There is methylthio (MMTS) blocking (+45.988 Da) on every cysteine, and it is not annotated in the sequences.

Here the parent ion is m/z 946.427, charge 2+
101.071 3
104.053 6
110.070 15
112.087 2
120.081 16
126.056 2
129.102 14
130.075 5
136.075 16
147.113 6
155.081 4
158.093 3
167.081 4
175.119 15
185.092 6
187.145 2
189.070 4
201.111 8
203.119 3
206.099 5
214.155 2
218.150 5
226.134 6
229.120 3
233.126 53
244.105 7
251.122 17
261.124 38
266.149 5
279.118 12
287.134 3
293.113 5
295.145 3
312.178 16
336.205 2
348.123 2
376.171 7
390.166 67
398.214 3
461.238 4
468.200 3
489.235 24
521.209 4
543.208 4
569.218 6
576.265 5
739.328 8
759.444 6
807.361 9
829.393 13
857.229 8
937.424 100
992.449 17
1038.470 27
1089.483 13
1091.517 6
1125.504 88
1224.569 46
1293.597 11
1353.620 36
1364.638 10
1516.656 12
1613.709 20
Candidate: MFPYEVSTPTGISASCR
Posterior probability: 99%
Chemical formula: C81H126N20O26S3
Monoisotopic mass: 1890.8314 Da
Bonds covered: 10 of 16
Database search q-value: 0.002
Precursor neutral mass: 1890.839 Da
Peak annotations:
104.05	immonium M
112.09	immonium R-NH3
120.08	immonium F
136.08	immonium Y
158.09	y1-NH3
175.12	y1
229.12	int. EV
233.13	int. PY-CO
251.12	a2
261.12	int. PY
279.12	b2
293.11	int. YE
376.17	b3
390.17	int. PYE
489.24	int. PYEV
569.22	y5
576.27	int. PYEVS
739.33	y7
807.36	y15²⁺
937.42	y9
1038.47	y10
1125.50	y11
1224.57	y12
1353.62	y13
1516.66	y14
1613.71	y15

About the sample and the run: The sample was taken from Gallus gallus. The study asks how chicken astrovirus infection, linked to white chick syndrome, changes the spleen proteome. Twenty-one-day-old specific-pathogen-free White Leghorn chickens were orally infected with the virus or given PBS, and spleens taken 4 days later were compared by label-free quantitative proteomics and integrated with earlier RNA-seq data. Recorded for this sample: strain: specific-pathogen-free White Leghorn; material: spleen; time: 4 days post-infection. The sample was digested using trypsin. Measurements were performed with Q Exactive as the instrument.